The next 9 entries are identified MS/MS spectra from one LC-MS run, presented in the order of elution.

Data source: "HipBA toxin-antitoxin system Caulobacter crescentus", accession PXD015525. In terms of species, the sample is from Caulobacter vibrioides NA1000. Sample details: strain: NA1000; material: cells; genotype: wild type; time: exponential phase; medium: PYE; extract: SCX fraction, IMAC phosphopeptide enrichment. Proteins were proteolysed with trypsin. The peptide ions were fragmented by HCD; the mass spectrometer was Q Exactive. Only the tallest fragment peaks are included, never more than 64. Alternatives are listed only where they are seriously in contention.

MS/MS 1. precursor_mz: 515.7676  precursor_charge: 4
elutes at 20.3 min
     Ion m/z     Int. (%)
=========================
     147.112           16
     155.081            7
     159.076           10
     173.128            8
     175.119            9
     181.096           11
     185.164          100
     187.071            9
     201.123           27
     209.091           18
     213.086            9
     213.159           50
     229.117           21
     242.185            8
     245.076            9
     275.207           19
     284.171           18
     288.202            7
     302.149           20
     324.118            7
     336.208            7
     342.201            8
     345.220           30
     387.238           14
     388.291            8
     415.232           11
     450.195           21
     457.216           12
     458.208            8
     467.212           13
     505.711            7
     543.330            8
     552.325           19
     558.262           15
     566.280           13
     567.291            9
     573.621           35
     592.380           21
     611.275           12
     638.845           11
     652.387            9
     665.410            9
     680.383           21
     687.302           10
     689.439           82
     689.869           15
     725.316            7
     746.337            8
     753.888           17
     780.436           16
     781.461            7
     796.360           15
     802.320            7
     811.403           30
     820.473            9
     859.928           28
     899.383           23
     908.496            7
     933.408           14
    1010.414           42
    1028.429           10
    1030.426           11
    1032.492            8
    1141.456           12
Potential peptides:
1. IVEPDETARNDMPGFIKK, probability 0.99
Modified residues: none
Annotation: 147.112 y1, 275.207 y2, 388.291 y3, 592.380 y5, 689.439 y6, 345.220 y6(2+), 820.473 y7, 638.845 y11(2+), 753.888 y13(2+), 811.403 y14(2+), 859.928 y15(2+), 573.621 y15(3+), 213.159 b2, 342.201 b3, 185.164 a2, 155.081 internal PG, 201.123 internal VE-CO, 213.086 internal PD, 229.117 internal VE, 242.185 internal IK, 245.076 internal DE, 302.149 internal PGF, 415.232 internal PGFI, 457.216 internal ARND, 543.330 internal PGFIK

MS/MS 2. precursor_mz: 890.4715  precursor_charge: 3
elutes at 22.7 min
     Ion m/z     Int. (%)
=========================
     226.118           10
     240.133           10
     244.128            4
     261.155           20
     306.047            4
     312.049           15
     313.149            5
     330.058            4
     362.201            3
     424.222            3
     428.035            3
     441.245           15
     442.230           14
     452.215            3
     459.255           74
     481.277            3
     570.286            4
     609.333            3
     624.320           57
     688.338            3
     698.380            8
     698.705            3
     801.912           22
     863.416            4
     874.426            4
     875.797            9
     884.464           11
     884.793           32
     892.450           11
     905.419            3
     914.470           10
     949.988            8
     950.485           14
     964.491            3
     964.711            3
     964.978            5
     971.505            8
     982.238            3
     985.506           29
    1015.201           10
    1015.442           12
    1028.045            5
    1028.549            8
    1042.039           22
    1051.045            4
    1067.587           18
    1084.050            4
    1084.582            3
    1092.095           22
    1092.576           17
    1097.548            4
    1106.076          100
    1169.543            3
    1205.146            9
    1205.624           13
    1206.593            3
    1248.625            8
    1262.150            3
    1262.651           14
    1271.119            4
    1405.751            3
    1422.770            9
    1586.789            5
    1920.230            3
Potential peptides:
1. TLTFDRERLDQQVPGAAALQPTNK, probability 0.90
Modified residues: none
Annotation: 261.155 y2, 362.201 y3, 459.255 y4, 1067.587 y11, 1422.770 y14, 863.416 b7, 624.320 b10(2+), 801.912 b13(2+), 914.470 b16(2+), 949.988 b17(2+), 985.506 b18(2+), 1042.039 b19(2+), 1106.076 b20(2+), 1262.150 b23(2+), 244.128 y2-NH3, 441.245 y4-H2O, 442.230 y4-NH3, 570.286 y5-NH3, 1405.751 y14-NH3, 884.464 p-H2O(3+), 884.793 p-NH3(3+), 226.118 internal QP, 313.149 internal PTN, 481.277 internal PGAAAL, 950.485 b17(2+) iso1

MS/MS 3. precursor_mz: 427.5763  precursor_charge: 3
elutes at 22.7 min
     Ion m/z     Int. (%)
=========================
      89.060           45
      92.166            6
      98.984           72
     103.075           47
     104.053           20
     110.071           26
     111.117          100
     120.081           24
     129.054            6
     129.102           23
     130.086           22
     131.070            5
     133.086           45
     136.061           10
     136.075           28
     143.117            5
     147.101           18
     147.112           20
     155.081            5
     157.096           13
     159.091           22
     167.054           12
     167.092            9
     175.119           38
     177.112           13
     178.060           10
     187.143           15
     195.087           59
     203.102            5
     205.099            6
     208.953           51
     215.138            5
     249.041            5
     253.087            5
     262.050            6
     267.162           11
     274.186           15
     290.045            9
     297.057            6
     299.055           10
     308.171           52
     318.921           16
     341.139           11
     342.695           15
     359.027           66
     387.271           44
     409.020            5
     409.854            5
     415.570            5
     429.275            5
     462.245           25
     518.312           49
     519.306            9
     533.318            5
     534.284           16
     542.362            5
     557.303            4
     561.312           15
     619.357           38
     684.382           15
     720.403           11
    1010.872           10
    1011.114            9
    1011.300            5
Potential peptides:
1. GHLPGVTTMLVR, probability 0.99
Modified residues: none
Annotation: 175.119 y1, 274.186 y2, 387.271 y3, 518.312 y4, 619.357 y5, 720.403 y6, 195.087 b2, 308.171 b3, 462.245 b5, 561.312 b6, 167.092 a2, 533.318 a6, 104.053 immonium M, 110.071 immonium H

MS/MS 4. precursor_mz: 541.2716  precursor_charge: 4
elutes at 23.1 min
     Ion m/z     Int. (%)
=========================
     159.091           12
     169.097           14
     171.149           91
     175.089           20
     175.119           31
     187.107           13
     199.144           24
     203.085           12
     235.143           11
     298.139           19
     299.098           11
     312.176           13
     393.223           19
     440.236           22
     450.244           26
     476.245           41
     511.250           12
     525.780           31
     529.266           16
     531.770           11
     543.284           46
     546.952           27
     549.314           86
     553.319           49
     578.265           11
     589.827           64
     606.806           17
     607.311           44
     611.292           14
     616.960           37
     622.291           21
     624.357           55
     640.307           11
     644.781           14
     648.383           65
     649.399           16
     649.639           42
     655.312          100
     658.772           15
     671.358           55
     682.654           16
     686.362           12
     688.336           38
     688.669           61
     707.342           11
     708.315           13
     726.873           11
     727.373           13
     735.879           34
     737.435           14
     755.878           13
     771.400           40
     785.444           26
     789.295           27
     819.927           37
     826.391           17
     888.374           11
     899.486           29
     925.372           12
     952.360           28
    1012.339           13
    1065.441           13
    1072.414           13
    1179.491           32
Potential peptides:
1. VVDSERDGEYINHVFQRV, probability 0.90
Modified residues: none
Annotation: 549.314 y4, 648.383 y5, 785.444 y6, 393.223 y6(2+), 899.486 y7, 450.244 y7(2+), 655.312 y16(3+), 688.336 y17(3+), 199.144 b2, 171.149 a2, 688.669 y17(3+) iso1

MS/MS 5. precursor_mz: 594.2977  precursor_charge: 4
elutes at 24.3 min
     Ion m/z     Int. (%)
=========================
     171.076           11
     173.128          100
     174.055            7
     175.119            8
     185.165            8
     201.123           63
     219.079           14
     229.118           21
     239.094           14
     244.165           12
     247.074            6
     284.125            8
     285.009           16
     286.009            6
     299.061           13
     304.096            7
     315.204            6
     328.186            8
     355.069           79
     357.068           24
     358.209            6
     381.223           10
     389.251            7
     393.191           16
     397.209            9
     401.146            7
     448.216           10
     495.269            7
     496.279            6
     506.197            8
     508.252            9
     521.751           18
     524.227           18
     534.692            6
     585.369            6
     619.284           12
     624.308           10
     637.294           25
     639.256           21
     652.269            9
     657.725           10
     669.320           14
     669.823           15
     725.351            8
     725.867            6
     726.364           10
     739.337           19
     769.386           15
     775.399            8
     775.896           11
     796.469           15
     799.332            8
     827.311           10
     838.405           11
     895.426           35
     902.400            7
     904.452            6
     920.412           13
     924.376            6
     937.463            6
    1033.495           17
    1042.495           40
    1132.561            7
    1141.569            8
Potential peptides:
1. SLEAEGHIPGELVFGVDEHNPK, probability 0.99
Modified residues: none
Annotation: 244.165 y2, 358.209 y3, 495.269 y4, 624.308 y5, 739.337 y6, 838.405 y7, 895.426 y8, 448.216 y8(2+), 1042.495 y9, 521.751 y9(2+), 1141.569 y10, 769.386 y14(2+), 725.351 y20(3+), 201.123 b2, 173.128 a2, 284.125 internal PGE, 397.209 internal IPGE, 496.279 internal PGELV

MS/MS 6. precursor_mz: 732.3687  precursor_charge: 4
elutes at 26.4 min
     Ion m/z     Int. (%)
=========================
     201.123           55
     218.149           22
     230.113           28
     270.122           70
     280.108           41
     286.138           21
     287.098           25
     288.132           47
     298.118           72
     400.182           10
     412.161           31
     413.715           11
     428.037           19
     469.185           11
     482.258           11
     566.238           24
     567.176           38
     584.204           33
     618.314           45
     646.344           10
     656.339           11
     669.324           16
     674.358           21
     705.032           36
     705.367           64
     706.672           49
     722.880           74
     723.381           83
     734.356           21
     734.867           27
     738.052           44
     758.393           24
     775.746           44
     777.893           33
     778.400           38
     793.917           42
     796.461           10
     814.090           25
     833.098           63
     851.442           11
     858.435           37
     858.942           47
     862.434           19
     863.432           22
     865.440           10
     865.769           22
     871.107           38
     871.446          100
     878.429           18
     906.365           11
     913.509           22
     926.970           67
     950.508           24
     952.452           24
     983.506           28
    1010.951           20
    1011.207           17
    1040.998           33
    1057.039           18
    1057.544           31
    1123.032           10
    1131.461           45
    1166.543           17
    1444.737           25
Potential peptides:
1. EWNGDLVFLHEAAPGPADRSYGVQVAK, probability 0.99
Modified residues: none
Annotation: 218.149 y2, 674.358 y13(2+), 1444.737 y14, 722.880 y14(2+), 482.258 y14(3+), 758.393 y15(2+), 793.917 y16(2+), 858.435 y17(2+), 926.970 y18(2+), 618.314 y18(3+), 983.506 y19(2+), 1057.039 y20(2+), 705.032 y20(3+), 738.052 y21(3+), 775.746 y22(3+), 814.090 y23(3+), 833.098 y24(3+), 871.107 y25(3+), 201.123 y2-NH3, 298.118 b2-H2O, 412.161 b3-H2O, 469.185 b4-H2O, 584.204 b5-H2O, 288.132 a2, 286.138 internal GDL, 287.098 internal NGD, 400.182 internal NGDL, 705.367 y20(3+) iso1, 723.381 y14(2+) iso1, 858.942 y17(2+) iso1, 871.446 y25(3+) iso1, 1057.544 y20(2+) iso1

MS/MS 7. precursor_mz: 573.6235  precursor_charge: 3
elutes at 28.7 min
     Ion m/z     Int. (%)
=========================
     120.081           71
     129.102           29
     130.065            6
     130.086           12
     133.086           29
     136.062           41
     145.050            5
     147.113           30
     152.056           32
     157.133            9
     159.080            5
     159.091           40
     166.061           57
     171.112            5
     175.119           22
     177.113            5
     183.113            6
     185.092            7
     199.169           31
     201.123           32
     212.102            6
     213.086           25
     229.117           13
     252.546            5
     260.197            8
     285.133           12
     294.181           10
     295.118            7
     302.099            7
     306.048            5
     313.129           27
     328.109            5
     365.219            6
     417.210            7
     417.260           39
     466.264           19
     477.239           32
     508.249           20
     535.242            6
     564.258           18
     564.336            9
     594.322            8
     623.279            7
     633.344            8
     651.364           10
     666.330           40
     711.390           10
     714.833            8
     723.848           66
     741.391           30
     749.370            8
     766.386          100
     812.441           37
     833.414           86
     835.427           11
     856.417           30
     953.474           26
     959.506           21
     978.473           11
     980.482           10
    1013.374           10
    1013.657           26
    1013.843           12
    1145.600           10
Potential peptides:
1. RFLFSDPDFQTAFK, probability 0.99
Modified residues: none
Annotation: 147.113 y1, 294.181 y2, 365.219 y3, 183.113 y3(2+), 466.264 y4, 594.322 y5, 741.391 y6, 856.417 y7, 953.474 y8, 477.239 y8(2+), 417.260 b3, 564.336 b4, 651.364 b5, 766.386 b6, 978.473 b8, 129.102 y1-H2O, 130.086 y1-NH3, 633.344 b5-H2O, 749.370 b6-NH3, 120.081 immonium F

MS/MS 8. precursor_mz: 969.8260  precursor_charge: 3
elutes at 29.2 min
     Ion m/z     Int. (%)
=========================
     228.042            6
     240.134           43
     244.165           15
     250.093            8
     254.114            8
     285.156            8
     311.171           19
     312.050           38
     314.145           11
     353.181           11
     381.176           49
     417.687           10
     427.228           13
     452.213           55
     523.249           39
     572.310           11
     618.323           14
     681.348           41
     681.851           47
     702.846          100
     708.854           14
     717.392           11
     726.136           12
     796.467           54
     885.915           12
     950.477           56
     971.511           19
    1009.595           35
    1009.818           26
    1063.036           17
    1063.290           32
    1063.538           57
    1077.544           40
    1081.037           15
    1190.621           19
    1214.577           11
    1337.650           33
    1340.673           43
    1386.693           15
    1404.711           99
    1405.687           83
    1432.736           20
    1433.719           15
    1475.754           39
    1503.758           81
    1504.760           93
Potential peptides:
1. VDVFRGANAFLNGAAPGGSGVGGAFNLM(ox)PK, probability 0.90
Modified residues: oxidation on M28
Annotation: 244.165 y2, 618.323 y5, 950.477 y9, 1404.711 y15, 702.846 y15(2+), 1475.754 y16, 1077.544 b10, 1190.621 b11, 681.348 b13(2+), 1432.736 b14, 1503.758 b15, 1386.693 y15-H2O, 1063.036 b24-H2O(2+), 1063.538 b24-NH3(2+), 240.134 internal AAP, 285.156 internal LNG, 314.145 internal GANA, 681.851 b13(2+) iso1, 1504.760 b15 iso1

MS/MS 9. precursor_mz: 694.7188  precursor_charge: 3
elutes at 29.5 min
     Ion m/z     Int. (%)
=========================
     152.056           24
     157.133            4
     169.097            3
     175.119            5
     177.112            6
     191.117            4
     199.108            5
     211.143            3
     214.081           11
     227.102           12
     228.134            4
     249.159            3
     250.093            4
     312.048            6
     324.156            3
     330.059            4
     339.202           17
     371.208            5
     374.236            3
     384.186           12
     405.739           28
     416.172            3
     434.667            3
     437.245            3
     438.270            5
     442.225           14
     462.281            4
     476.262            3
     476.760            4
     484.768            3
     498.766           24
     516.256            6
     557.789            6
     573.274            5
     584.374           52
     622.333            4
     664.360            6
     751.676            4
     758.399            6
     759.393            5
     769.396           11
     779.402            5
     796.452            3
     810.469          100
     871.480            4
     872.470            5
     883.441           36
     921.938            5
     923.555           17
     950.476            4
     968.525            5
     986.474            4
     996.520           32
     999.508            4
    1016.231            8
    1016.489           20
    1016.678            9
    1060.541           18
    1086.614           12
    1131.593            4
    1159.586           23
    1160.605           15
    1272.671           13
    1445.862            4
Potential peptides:
1. MRLDGPVNLYLPEPLQVK, probability 0.99
Modified residues: none
Annotation: 374.236 y3, 584.374 y5, 810.469 y7, 405.739 y7(2+), 923.555 y8, 462.281 y8(2+), 1086.614 y9, 516.256 b4, 573.274 b5, 769.396 b7, 883.441 b8, 442.225 b8(2+), 996.520 b9, 498.766 b9(2+), 1159.586 b10, 1272.671 b11, 968.525 b17(2+), 1131.593 a10, 199.108 internal PE-CO, 211.143 internal LP, 227.102 internal PE, 228.134 internal NL, 324.156 internal PEP, 339.202 internal PLQ, 438.270 internal PLQV, 664.360 internal PEPLQV